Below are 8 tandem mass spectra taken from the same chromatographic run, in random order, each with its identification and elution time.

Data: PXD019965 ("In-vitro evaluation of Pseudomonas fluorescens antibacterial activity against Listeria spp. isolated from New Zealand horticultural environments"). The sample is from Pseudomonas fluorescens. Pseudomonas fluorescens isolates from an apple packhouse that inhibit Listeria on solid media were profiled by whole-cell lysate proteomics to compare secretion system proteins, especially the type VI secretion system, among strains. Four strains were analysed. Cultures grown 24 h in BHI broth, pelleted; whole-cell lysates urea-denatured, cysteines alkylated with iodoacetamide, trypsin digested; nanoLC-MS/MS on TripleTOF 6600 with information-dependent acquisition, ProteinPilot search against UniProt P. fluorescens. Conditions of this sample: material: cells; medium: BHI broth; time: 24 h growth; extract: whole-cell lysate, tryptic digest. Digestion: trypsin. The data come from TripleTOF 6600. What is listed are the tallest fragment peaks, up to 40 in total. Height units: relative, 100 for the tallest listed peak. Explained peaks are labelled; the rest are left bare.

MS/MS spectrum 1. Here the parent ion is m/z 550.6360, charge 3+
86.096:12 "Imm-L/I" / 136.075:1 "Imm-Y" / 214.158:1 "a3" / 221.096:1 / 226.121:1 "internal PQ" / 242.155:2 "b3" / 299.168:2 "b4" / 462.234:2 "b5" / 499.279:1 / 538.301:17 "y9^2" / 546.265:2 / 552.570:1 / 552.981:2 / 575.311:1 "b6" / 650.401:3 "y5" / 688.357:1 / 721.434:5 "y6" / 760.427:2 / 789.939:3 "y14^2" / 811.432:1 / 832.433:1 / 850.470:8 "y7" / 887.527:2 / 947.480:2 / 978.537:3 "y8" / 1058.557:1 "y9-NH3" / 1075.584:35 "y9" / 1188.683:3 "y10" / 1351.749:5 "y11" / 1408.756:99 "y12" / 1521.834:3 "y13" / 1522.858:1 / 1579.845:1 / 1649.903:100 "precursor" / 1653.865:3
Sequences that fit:
#1 AGIGYLPQEASIFRK	99%
Retention time: 75.9 min

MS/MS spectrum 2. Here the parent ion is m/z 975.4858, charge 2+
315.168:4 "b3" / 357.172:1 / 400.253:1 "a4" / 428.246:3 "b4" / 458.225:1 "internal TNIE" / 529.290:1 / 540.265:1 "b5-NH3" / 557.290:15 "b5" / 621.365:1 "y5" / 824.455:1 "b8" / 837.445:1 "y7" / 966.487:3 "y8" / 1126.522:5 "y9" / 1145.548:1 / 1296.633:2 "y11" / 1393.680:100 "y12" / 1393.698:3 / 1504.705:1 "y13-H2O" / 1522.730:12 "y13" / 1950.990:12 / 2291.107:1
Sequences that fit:
#1 VTNIEPGLC(cam)ESEFSLVR	85%
#2 VTNLEPGLC(cam)ESEFSLVR	15%
The I/L forms fit the peaks equally well.
Retention time: 82.1 min

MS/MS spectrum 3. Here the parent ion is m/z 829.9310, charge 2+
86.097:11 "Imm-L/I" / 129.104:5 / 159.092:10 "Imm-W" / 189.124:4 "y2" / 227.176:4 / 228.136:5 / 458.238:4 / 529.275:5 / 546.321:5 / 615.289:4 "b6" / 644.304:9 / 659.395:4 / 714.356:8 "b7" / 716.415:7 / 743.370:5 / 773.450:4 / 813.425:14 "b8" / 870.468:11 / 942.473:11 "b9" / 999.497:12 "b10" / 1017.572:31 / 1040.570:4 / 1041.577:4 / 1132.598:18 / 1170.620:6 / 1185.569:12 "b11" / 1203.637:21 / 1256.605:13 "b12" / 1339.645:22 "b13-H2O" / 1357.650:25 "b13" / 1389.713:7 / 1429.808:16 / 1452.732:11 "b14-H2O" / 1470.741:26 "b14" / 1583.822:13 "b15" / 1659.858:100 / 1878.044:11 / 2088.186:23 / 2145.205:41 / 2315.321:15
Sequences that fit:
#1 AKWGGDVVEGWATLLG	99%
Probable co-eluting peptide: AVGLGPLPTLHPVAGFELGIASAGIK (3+, m/z 829.14): 228.136 = b3 | 546.321 = y6 | 1429.808 = y15 | 1878.044 = y19 | 2088.186 = y21 | 2145.205 = y22 | 2315.321 = y24
Retention time: 102.0 min

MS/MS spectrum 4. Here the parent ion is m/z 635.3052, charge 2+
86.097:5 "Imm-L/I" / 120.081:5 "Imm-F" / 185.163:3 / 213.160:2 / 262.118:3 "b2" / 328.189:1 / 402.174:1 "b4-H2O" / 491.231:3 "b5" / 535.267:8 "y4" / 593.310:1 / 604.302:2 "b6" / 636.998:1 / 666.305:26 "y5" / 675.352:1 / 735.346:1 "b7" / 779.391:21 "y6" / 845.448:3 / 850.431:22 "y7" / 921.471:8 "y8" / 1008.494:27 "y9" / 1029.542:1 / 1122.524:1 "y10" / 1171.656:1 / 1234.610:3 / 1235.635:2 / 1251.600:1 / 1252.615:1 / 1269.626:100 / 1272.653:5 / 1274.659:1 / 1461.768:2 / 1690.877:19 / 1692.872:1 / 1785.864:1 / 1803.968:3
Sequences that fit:
#1 FNSAAIMSLC(cam)R	99%
Retention time: 71.2 min

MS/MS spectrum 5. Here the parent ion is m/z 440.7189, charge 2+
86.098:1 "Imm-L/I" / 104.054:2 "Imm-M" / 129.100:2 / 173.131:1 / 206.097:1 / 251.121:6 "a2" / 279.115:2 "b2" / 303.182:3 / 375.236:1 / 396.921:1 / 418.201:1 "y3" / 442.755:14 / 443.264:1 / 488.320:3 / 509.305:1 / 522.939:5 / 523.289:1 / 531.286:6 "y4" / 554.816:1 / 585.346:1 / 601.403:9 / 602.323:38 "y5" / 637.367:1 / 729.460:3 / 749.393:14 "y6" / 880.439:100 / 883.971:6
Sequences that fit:
#1 MFALDQR	99%
Retention time: 54.2 min

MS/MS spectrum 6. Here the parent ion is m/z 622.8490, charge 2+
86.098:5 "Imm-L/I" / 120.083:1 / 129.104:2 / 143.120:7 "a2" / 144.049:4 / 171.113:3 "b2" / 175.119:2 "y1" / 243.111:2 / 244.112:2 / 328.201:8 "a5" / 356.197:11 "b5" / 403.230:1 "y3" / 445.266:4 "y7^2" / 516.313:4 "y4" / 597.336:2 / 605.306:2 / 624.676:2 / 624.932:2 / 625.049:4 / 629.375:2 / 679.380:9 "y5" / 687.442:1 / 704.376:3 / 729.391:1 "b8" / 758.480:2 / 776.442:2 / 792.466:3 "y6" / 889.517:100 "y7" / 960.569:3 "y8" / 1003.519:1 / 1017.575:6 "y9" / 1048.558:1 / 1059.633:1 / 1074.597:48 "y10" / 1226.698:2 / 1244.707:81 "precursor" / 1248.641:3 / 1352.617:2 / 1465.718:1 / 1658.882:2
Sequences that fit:
#1 GIGGAPLYLIDR	99%
Retention time: 80.9 min

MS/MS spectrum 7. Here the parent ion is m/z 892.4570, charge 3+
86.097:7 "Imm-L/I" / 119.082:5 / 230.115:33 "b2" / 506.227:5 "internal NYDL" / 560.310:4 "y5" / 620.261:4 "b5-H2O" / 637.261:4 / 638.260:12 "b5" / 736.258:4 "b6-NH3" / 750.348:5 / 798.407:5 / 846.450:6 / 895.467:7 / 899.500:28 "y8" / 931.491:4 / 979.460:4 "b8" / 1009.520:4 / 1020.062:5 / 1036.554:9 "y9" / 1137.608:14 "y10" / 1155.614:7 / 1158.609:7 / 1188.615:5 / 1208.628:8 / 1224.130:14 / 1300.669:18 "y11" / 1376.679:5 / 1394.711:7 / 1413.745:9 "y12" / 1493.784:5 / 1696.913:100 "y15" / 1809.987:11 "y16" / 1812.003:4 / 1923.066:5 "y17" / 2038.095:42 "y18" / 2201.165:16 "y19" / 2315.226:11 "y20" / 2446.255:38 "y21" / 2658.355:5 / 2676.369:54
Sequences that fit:
#1 TQMNYDLIPSVIYTHPEIAWVGK	99%
Retention time: 101.0 min

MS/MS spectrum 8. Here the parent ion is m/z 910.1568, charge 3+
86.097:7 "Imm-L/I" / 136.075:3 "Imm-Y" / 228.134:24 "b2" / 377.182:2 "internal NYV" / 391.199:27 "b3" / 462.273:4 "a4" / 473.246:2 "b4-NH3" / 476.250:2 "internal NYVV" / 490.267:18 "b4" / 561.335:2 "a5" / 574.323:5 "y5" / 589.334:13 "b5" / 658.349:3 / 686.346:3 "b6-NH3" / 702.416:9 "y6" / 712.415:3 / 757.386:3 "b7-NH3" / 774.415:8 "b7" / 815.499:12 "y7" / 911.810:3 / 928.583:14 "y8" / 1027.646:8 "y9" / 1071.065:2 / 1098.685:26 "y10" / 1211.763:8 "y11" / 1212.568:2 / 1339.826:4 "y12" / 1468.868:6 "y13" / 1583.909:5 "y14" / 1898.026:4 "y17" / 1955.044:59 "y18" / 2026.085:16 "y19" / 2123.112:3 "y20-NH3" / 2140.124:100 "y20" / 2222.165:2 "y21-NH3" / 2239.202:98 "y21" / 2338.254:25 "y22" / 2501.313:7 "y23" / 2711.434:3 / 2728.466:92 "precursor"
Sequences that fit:
#1 LNYVVNAGNEADEQIAVIIKDQLAK	99%
Retention time: 102.4 min